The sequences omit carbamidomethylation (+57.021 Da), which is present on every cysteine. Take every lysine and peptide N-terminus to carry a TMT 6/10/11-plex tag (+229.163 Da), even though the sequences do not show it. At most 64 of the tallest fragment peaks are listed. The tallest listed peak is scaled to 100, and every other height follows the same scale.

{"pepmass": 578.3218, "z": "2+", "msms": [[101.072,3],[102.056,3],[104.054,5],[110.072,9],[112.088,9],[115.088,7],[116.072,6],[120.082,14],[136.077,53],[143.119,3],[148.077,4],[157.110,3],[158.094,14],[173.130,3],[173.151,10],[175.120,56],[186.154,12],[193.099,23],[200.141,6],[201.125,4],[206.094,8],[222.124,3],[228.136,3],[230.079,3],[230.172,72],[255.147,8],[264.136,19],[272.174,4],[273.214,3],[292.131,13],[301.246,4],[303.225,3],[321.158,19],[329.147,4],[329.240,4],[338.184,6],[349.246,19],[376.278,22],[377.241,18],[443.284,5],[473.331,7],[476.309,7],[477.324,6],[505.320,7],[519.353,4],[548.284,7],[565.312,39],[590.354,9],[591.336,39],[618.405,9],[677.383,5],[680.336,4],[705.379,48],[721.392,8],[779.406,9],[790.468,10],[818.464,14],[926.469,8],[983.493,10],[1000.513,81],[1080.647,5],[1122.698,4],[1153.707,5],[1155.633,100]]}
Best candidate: FVDNIYR
P(correct): 99%
Monoisotopic mass: 1154.6287 Da; Precursor mass error: +0.3 ppm; Backbone bonds with an ion: 6 of 6; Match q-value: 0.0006; Species: Cupriavidus necator; Observed mass: 1154.629 Da; Residues the ladder does not order: none
Annotation: 112.09 (imm. R-NH3); 120.08 (imm. F); 136.08 (imm. Y); 157.11 (y1-H2O); 158.09 (y1-NH3); 175.12 (y1); 230.17 (whole tag); 321.16 (y2-NH3); 329.15 (VDN internal); 338.18 (y2); 349.25 (a1); 377.24 (b1); 476.31 (b2); 548.28 (y4-NH3); 565.31 (y4); 591.34 (b3); 677.38 (a4); 680.34 (y5); 705.38 (b4); 779.41 (y6); 790.47 (a5); 818.46 (b5)

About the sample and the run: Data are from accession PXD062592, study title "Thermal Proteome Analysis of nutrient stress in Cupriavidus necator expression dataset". The material is from Cupriavidus necator H16. The sample: strain: H16; material: cells. Proteolytic enzyme: trypsin. The mass spectrometer used for acquisition was Q Exactive. Peaks come from MaxQuant's processed lists, in which most multiply charged fragments are given as 1+.